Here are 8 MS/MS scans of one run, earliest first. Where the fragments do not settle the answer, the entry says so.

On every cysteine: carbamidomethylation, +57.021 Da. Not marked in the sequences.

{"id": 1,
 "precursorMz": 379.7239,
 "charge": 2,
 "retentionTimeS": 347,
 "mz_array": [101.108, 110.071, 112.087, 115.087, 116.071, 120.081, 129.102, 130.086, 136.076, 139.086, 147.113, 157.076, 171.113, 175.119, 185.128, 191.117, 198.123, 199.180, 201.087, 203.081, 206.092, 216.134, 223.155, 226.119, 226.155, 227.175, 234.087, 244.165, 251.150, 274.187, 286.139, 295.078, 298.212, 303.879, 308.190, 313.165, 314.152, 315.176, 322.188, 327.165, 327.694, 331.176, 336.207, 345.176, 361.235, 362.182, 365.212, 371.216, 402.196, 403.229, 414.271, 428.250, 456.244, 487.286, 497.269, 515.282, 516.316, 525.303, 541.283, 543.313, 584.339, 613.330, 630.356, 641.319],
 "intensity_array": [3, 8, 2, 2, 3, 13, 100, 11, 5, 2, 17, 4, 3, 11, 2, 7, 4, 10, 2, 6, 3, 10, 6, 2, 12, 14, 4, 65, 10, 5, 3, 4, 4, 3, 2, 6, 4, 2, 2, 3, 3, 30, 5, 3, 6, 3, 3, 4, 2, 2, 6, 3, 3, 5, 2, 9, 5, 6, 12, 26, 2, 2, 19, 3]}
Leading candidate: SKEGIPK (0.99)
Molecular formula: C33H59N9O11
Precursor error: -0.2 ppm
Explained intensity: 54%
Taxon: Homo sapiens
Residues whose order the peaks leave open: none
Interpreted peaks: immonium K 101.108, y1-18 129.102, y1-17 130.086, y1 147.113, b2-18 198.123, b2 216.134, y2-18 226.155, y2 244.165, b3-18 327.165, y6-17^2 327.694, y6^2 336.207, b3 345.176, b4 402.196, y4 414.271, KEGI internal 428.250, a5 487.286, b5-18 497.269, b5 515.282, y5-18 525.303, y5 543.313

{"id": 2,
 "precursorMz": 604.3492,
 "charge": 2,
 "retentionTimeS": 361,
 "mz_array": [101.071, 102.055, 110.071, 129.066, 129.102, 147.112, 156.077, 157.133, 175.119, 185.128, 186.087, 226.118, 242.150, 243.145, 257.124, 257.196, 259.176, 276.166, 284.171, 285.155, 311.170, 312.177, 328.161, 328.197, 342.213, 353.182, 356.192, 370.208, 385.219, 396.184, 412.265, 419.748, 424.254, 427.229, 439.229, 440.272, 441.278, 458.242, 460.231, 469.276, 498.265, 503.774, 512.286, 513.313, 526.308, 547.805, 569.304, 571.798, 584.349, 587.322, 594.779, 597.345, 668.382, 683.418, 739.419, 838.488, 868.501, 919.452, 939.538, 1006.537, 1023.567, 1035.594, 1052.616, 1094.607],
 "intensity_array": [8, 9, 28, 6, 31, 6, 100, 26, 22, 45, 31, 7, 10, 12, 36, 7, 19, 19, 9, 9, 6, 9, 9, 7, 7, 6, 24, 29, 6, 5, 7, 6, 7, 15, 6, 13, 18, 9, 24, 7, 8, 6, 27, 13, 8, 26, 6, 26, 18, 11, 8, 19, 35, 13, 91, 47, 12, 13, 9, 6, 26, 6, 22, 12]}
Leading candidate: IAGQVAAANKKH (0.99)
Molecular formula: C52H90N18O15
Precursor error: +0.4 ppm
Explained intensity: 69%
Taxon: Homo sapiens
Residues whose order the peaks leave open: none
Interpreted peaks: immonium Q 101.071, immonium H 110.071, AG internal 129.066, y1 156.077, a2 157.133, b2 185.128, GQ internal 186.087, b3 242.150, NK internal 243.145, AGQ internal 257.124, KK internal 257.196, y2 284.171, GQV internal 285.155, AAAN internal 328.161, a4 342.213, b4-17 353.182, AGQV internal 356.192, b4 370.208, AANK internal 385.219, y3 412.265, y8^2 419.748, a5 441.278, b5 469.276, y10-17^2 503.774, y10^2 512.286, y4 526.308, y11^2 547.805, y5 597.345, y6 668.382, y7 739.419, y8 838.488, y10-17 1006.537, y10 1023.567, b11-17 1035.594, b11 1052.616, y11 1094.607

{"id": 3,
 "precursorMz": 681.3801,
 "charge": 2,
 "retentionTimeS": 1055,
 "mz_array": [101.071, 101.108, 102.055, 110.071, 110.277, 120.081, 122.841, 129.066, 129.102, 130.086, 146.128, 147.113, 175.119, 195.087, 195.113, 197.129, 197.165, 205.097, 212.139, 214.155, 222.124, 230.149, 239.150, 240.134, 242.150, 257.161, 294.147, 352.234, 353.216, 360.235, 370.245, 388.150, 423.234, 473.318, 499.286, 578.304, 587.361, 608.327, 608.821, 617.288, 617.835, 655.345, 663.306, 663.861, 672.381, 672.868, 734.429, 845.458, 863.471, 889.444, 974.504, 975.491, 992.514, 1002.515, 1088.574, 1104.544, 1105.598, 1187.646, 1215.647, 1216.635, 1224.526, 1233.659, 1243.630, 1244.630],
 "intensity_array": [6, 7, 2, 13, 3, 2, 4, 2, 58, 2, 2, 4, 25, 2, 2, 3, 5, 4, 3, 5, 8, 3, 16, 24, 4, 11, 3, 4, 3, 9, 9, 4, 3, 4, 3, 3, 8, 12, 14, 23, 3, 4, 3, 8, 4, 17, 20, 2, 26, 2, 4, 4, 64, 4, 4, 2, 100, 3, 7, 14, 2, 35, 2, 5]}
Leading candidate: KQIEEFNIGKR (0.99)
Molecular formula: C60H100N18O18
Precursor error: -0.5 ppm
Explained intensity: 72%
Taxon: Homo sapiens
Residues whose order the peaks leave open: G9-K10
Interpreted peaks: immonium Q 101.071, a1 101.108, immonium E 102.055, immonium F 120.081, y1 175.119, QI-28 internal 214.155, b2-18 239.150, b2-17 240.134, QI internal 242.150, b2 257.161, b3-18 352.234, b3-17 353.216, y3 360.235, b3 370.245, y7-18^2 423.234, y4 473.318, b4 499.286, y5 587.361, y10-18^2 608.327, y10-17^2 608.821, precursor-17^2 672.868, y6 734.429, y7-18 845.458, y7 863.471, b7 889.444, y8-18 974.504, y8-17 975.491, y8 992.514, b8 1002.515, y9-17 1088.574, y9 1105.598, b10 1187.646, y10-18 1215.647, y10-17 1216.635, y10 1233.659

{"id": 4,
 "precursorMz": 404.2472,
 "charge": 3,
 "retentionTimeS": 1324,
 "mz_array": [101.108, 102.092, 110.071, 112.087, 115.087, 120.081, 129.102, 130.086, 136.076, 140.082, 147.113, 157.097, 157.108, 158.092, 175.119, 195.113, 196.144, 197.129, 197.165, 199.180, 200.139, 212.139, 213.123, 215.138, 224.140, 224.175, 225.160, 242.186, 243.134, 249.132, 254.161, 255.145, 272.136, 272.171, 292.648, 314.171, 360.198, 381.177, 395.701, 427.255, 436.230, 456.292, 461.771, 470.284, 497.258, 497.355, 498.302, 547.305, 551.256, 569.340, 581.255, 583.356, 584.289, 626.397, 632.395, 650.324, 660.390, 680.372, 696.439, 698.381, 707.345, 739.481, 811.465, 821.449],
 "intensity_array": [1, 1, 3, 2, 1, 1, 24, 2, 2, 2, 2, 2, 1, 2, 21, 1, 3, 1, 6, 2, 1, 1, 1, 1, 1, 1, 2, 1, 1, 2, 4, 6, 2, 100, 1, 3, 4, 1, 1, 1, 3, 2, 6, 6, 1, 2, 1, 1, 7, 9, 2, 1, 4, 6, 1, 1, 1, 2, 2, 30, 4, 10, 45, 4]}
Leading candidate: KLEALIRDPR (0.90)
Molecular formula: C53H95N17O15
Precursor error: +0.3 ppm
Explained intensity: 43%
Taxon: Homo sapiens
Residues whose order the peaks leave open: K1-L2, E3-D8
Interpreted peaks: a1 101.108, immonium R-17 112.087, y1-18 157.108, y1-17 158.092, y1 175.119, b4-17^2 213.123, b2-18 224.175, b2-17 225.160, b2 242.186, y2-18 254.161, y2-17 255.145, y2 272.171, LEA internal 314.171, LEAL internal 427.255, b8-17^2 461.771, b8^2 470.284, LIRD internal 498.302

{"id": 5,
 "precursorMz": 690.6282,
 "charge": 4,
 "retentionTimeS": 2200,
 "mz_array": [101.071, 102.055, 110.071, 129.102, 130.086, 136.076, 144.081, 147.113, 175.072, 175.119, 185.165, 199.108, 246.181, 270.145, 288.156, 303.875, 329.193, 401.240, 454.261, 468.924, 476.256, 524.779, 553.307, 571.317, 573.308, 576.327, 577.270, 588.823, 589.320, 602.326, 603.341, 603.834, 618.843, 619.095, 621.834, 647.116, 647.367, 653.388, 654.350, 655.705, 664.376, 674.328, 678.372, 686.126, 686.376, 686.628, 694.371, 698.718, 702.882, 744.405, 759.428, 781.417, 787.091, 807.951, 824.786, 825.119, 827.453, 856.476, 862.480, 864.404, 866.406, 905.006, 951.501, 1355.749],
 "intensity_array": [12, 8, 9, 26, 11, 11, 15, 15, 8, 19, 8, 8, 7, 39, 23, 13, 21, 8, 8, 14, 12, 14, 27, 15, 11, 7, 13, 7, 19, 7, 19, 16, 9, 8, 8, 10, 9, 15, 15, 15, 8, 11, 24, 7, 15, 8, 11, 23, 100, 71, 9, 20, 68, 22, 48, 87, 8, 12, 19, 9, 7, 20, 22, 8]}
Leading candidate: SSILQHERPPPLPTTPTPVPREPGR (0.99)
Molecular formula: C122H199N37O36
Precursor error: -1.5 ppm
Explained intensity: 77%
Residues whose order the peaks leave open: P16-T17, P18-E22, P23-G24
Interpreted peaks: immonium Q 101.071, immonium E 102.055, immonium H 110.071, b2 175.072, y1 175.119, PT internal 199.108, b3-18 270.145, b3 288.156, y3 329.193, b4 401.240, y8^2 454.261, y13^3 468.924, b8^2 476.256, b9^2 524.779, y10^2 553.307, y16^3 571.317, b10^2 573.308, y11^2 603.834, y22^4 618.843, y22^4+i 619.095, b11^2 621.834, y23^4 647.116, y23^4+i 647.367, y12^2 654.350, y18^3 655.705, b12^2 678.372, precursor-18^4 686.126, precursor-17^4 686.376, precursor-17^4+i 686.628, y6-17 694.371, y19^3 698.718, y13^2 702.882, y20^3 744.405, y14^2 759.428, y21^3 787.091, y15^2 807.951, y22^3 824.786, y22^3+i 825.119, y16^2 856.476, y17^2 905.006, b8 951.501, b12 1355.749

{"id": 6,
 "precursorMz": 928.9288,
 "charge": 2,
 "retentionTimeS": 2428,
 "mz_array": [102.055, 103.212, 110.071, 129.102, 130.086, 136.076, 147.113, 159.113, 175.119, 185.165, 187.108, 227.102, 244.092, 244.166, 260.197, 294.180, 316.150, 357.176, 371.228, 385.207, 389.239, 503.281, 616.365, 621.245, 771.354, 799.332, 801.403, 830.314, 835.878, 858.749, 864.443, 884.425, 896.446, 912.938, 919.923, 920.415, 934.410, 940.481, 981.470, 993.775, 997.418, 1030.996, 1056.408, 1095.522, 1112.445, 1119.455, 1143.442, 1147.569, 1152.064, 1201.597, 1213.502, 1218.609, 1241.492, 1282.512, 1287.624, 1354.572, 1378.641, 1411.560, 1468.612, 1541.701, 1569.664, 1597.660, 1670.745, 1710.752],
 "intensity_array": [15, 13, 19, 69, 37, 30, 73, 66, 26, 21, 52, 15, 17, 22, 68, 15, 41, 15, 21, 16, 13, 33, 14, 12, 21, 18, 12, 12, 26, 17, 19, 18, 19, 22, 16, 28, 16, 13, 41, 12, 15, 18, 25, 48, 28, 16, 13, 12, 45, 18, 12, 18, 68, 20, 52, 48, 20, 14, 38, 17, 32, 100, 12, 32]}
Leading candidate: SVEYCAMRDEINELK (0.99)
Molecular formula: C77H125N21O28S2
Precursor error: -0.7 ppm
Explained intensity: 65%
Taxon: Homo sapiens
Residues whose order the peaks leave open: S1-V2, M7-R8
Interpreted peaks: immonium E 102.055, y1-18 129.102, y1-17 130.086, immonium Y 136.076, y1 147.113, a2 159.113, b2 187.108, NE internal 244.092, y2 260.197, b3 316.150, EIN internal 357.176, y3-18 371.228, y3 389.239, y4 503.281, y5 616.365, b10^2 621.245, y12^2 771.354, b13^2 799.332, y13^2 835.878, precursor-18^2 919.923, precursor-17^2 920.415, b8 997.418, b9 1112.445, y9 1147.569, y10-17 1201.597, y10 1218.609, b10 1241.492, b11 1354.572, y11 1378.641, b12 1468.612, y12 1541.701, a13 1569.664, b13 1597.660, y13 1670.745, b14 1710.752

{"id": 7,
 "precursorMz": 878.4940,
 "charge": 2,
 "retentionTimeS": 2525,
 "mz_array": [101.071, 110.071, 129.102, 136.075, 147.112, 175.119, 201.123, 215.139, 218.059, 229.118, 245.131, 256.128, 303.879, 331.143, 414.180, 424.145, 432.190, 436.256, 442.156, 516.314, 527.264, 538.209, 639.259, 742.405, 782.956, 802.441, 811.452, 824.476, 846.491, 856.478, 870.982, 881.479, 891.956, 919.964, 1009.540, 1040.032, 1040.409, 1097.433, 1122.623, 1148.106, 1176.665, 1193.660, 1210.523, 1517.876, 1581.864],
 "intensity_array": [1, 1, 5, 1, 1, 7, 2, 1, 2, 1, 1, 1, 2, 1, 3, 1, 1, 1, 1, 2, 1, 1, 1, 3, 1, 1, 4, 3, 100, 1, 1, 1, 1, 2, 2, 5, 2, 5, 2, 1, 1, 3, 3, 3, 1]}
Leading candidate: TAM(+15.99)LLALQRPELVER (0.60)
Interpreted peaks: immonium Q 101.071, y1 175.119, b3-64 256.128, y4 516.314, y6 742.405, precursor-64^2 846.491, y7-17 881.479, y8-17 1009.540, y9-17 1122.623, y10-17 1193.660, b14-64 1517.876, b14 1581.864

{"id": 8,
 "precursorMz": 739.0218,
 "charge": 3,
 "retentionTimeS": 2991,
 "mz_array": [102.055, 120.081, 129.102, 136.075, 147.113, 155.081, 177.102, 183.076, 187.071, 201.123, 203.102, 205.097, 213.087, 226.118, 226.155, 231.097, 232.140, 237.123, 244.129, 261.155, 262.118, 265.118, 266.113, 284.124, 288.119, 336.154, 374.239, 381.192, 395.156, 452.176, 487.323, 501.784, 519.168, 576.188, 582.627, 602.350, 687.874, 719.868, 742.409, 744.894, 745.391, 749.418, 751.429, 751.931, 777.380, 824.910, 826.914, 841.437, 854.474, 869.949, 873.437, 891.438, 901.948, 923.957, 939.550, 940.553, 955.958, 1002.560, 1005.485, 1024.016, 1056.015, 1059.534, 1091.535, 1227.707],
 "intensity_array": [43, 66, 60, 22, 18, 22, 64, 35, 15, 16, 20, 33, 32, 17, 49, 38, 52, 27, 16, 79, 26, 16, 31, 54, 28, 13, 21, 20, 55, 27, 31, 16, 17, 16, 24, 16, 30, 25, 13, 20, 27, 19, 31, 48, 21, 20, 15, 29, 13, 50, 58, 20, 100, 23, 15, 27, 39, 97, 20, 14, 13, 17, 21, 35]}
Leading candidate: (-17.03)-QATEGPCNM(+15.99)PKPGVFDLINK (0.99)
Molecular formula: C96H151N25O31S2
Precursor error: -0.6 ppm
Explained intensity: 64%
Taxon: Homo sapiens
Residues whose order the peaks leave open: Q1-A2, P10-K11, P12-V14
Interpreted peaks: immonium E 102.055, immonium F 120.081, y1-18 129.102, y1 147.113, a2 155.081, b2 183.076, EG internal 187.071, TE-28 internal 203.102, TE-18 internal 213.087, PK internal 226.155, TE internal 231.097, y2-17 244.129, y2 261.155, b3-18 266.113, b3 284.124, TEG internal 288.119, y3 374.239, b4-18 395.156, b5-18 452.176, y4 487.323, y9^2 501.784, PCNM(+15.99) internal 519.168, y5 602.350, y12^2 687.874, y13^2 744.894, y13^2+i 745.391, y6 749.418, y14^2 824.910, y15-64^2 841.437, y16-64^2 869.949, y15^2 873.437, y16^2 901.948, y9 1002.560, y11 1227.707

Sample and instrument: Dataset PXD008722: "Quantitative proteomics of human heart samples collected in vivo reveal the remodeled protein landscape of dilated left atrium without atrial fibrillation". Sample source (organism): Homo sapiens. Sample details: material: right atrium biopsy; clinical group: mitral valve regurgitation; fraction: 10. The protease here was trypsin. Spectra from Q Exactive, fragmentation method HCD.